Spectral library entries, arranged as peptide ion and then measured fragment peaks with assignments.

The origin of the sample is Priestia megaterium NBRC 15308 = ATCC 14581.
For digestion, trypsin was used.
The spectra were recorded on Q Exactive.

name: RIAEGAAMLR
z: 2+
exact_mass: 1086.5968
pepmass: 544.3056
84.045  21 imm(E-H2O); 84.081  51; 86.097  73 imm(L/I); 87.056  7; 101.071  13; 102.055  12 imm(E); 104.053  14 imm(M); 110.071  5; 112.087  12 imm(R-NH3); 115.087  7;
116.071  8; 120.081  5; 129.102  58; 130.086  20; 130.096  4; 136.076  18; 140.081  6; 145.097  41; 147.113  28; 156.113  9;
157.108  10 y1-H2O; 157.134  10; 158.092  14 y1-NH3; 167.045  9; 170.056  5; 173.092  18; 175.118  45 y1; 183.149  8; 184.071  18; 195.040  22;
195.075  6; 197.128  6; 200.140  6; 201.086  10; 210.160  5; 212.067  18; 212.104  7; 215.138  4; 218.149  14; 223.463  4;
225.171  15; 229.093  5; 260.197  18; 271.177  6 y2-NH3; 284.196  6; 292.094  5; 309.119  7; 387.721  8; 402.222  5; 444.221  5;
445.224  22; 452.243  5; 462.256  7; 618.339  8 y6; 652.337  8 b7-NH3; 669.366  12 b7; 772.416  7 a8; 800.405  13 b8; 818.415  12 y8; 819.432  9;
885.486  7; 931.499  6 y9; 1070.574  32; 1087.605  100 parent
$$$$
Estimated probability: 0.99

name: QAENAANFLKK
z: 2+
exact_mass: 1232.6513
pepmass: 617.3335
86.097  97 imm(L/I); 87.056  5 imm(N); 101.071  10 a1; 102.055  18 imm(E); 115.087  3; 119.049  4; 120.081  13 imm(F); 129.102  71 y1-H2O; 130.050  4; 130.086  18 y1-NH3;
136.076  100; 141.102  11; 147.113  25 y1; 154.097  14; 155.081  30; 155.118  14; 158.092  3; 167.081  4; 172.108  10 a2; 175.119  6;
182.092  17 b2-H2O; 183.076  20 b2-NH3; 183.112  12; 186.087  7; 200.103  6 b2; 200.139  47; 207.112  4; 212.103  6; 226.082  11; 227.102  5;
228.134  5; 234.123  3; 242.186  5; 244.092  7; 249.159  98; 257.196  5 y2-H2O; 275.208  11 y2; 277.154  51; 284.124  4; 311.135  4 b3-H2O;
312.118  8 b3-NH3; 327.129  11; 333.177  6; 375.199  5 internal NFL; 388.290  3 y3; 398.166  4; 413.167  6; 425.177  3 b4-H2O; 426.160  6 b4-NH3; 443.200  5;
496.212  5 b5-H2O; 497.199  14 b5-NH3; 503.292  6; 559.271  45; 681.290  10 b7-H2O; 720.439  12 y6; 788.337  6; 791.472  5 y7; 828.365  13 b8-H2O; 829.354  4 b8-NH3;
885.389  7; 886.398  7; 905.513  6 y8; 1215.643  8
$$$$
Estimated probability: 0.99